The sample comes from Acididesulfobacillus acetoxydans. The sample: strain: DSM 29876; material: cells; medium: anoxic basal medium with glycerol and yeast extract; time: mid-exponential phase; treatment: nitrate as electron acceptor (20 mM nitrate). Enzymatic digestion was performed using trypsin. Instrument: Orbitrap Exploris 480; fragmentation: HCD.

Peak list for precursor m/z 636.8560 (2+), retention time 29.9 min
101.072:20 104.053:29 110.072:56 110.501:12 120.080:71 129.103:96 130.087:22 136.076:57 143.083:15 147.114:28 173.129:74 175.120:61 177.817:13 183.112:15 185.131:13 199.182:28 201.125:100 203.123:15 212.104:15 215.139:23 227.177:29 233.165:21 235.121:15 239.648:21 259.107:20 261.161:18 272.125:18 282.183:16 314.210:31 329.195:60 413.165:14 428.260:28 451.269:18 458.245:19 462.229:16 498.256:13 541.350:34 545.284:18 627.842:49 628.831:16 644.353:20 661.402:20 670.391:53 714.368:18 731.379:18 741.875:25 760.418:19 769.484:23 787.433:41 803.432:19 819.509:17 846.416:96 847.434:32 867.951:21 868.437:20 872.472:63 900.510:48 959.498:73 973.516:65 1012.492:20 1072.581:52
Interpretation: TVILDSVSPWR, 99%
Chemical formula: C58H93N15O17
Precursor mass error: +7.9 ppm
Explained intensity: 32%
Cleavages seen: 8 of 10
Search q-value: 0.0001
Protein: Acetyltransferase (DEACI_0230, A0A8S0W591)
Residues: 20-30
Organism: Acididesulfobacillus acetoxydans
Observed mass: 1271.697 Da
Order not shown by the fragments: T1-V2, P9-W10
Marked peaks:
ion	m/z
y1	175.120
y3	458.245
y4	545.284
y5	644.353
y6	731.379
y7	846.416
y8	959.498
y9	1072.581
b2	201.125
b3	314.210
y6-NH3	714.368
b2-H2O	183.112
a2	173.129
prec-H2O++	627.842